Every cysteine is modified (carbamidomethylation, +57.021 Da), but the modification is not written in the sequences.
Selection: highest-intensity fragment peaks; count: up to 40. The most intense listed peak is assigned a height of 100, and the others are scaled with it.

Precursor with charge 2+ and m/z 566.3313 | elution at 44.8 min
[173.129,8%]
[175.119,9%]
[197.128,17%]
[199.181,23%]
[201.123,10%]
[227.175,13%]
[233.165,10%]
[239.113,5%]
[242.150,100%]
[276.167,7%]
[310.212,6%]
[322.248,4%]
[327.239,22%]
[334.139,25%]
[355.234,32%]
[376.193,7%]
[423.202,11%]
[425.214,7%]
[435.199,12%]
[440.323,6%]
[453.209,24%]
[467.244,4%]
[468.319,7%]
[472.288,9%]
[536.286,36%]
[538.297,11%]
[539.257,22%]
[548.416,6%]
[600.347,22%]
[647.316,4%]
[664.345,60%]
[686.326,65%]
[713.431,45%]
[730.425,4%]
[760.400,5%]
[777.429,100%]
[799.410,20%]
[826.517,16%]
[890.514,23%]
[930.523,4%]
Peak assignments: 175.12 is y1 +R; 276.17 is y2 +T; 423.20 is y3 +M(ox); 536.29 is y4 +L; 664.35 is y5 +Q; 777.43 is y6 +L; 890.51 is y7 +I; 242.15 is b3 +GAL; 355.23 is b4 +I; 468.32 is b5 +L; 472.29 is y4-CH4SO; 600.35 is y5-CH4SO; 647.32 is y5-NH3; 713.43 is y6-CH4SO; 760.40 is y6-NH3; 826.52 is y7-CH4SO; 327.24 is a4; 440.32 is a5; 199.18 is internal LI-CO; 227.18 is internal LI
Top hit: GALILQLM(ox)TR (0.99)
Modifications: oxidation on M8
Calculated monoisotopic mass: 1130.6482 Da
Share of listed intensity explained: 67%
Backbone bonds with an ion: 7 of 9
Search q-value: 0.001
Observed mass: 1130.648 Da
Order not shown by the fragments: G1-L3

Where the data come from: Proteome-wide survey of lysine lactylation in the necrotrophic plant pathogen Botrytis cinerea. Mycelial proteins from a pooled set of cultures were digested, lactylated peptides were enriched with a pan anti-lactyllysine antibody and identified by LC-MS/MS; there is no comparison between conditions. Recorded for this sample: organism: Botrytis cinerea; strain: B05.10; material: mycelium; genotype: wild type; medium: YEPD; extract: anti-lactyllysine enriched tryptic peptides. Peptides were generated by digestion with trypsin. Fragmentation by HCD; spectra measured on Q Exactive HF.